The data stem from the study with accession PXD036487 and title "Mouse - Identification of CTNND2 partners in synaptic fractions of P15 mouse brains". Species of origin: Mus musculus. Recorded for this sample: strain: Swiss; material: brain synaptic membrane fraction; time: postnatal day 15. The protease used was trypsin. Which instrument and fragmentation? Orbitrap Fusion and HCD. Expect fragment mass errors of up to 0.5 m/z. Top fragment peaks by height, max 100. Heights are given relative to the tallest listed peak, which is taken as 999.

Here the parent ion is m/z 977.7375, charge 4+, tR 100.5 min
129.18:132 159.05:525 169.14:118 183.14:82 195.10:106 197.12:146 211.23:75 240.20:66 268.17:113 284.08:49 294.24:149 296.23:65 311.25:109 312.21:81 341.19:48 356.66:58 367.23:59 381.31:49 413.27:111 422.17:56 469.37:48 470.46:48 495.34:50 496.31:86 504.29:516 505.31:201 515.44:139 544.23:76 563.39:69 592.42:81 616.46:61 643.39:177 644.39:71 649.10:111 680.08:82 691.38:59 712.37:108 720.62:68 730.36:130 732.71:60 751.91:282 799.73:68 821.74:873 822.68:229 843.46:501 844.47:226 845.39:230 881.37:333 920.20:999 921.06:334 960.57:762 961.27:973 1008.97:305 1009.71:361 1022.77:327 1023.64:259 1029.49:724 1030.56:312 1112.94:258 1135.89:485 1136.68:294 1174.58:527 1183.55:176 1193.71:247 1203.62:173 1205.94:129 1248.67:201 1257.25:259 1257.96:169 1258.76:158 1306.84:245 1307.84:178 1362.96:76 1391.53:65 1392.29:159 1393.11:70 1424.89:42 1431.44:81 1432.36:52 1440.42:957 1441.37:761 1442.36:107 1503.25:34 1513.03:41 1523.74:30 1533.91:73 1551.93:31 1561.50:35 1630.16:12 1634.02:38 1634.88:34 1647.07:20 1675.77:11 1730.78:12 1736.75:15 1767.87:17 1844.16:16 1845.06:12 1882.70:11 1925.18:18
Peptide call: HGVSYVSLWPGLVQTEMVKEFMAKEDTPEDPLFK (confidence 98%)
Calculated monoisotopic mass: 3906.9212 Da
Matched intensity: 44%
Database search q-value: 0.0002
Species: Mus musculus
Stretches of unproven order: V3-S4, T15-T27, P28-D30, P31-K34
Peak assignments: 129.18 y1-H2O+ | 159.05 imm. W | 195.10 b2+ | 294.24 y2+ or b3+ | 381.31 b4+ | 422.17 b8++ | 504.29 y4+ | 505.31 y4+ 13C | 515.44 b9++ | 544.23 b5+ | 592.42 b11++ | 643.39 b6+ | 644.39 b6+ 13C | 649.10 b12++ | 712.37 b7-H2O+ | 730.36 b7+ | 843.46 b8+ | 844.47 b8+ 13C | 845.39 y7+ | 960.57 y25+++ | 1022.77 y26+++ | 1029.49 b9+ | 1030.56 b9+ 13C | 1135.89 b30+++ | 1183.55 b11+ | 1205.94 y31+++ or b32+++ | 1257.25 y21++ | 1257.96 y33+++ | 1306.84 y22++ | 1391.53 y24++ | 1431.44 y25-H2O++ | 1440.42 y25++ | 1523.74 b14+